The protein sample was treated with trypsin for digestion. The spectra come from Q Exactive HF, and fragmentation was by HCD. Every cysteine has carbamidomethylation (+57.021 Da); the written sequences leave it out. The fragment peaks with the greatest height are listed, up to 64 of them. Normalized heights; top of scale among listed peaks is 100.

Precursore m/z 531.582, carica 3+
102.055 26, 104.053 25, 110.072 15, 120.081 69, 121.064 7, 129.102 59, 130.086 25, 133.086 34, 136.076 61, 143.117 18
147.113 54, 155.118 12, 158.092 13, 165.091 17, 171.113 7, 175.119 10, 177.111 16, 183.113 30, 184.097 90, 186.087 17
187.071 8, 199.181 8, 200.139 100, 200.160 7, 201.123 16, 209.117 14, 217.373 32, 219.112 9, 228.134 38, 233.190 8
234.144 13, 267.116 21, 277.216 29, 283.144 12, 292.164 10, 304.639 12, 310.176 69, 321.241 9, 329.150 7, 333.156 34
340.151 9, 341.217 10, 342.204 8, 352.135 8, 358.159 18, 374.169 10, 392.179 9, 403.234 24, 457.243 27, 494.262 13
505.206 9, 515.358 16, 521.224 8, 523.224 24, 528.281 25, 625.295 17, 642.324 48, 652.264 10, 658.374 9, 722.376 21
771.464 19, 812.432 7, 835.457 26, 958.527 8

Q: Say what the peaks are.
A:
  102.055 Imm-E
  104.053 Imm-M
  120.081 Imm-F
  129.102 y_1-H2O
  130.086 y_1-NH3
  136.076 Imm-Y
  147.113 y_1
  267.116 a_2
  292.164 y_2-H2O
  310.176 y_2
  333.156 int NAF
  457.243 y_3
  505.206 b_3-H2O
  521.224 int YK(succ)E
  523.224 b_3
  528.281 y_4
  625.295 y_5-NH3
  642.324 y_5
  652.264 b_4
  812.432 y_7

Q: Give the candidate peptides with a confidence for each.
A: MYK(succ)EEGLNAFYK
Certainty: 0.99
Next best: none in contention

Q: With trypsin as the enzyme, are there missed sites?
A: No site was missed.

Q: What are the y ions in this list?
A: y1, y2, y3, y4, y5 and y7.

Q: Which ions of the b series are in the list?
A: b3 and b4.

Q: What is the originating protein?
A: Solute carrier family 25 member 3 (Slc25a3, Q8VEM8), residues 202 to 213.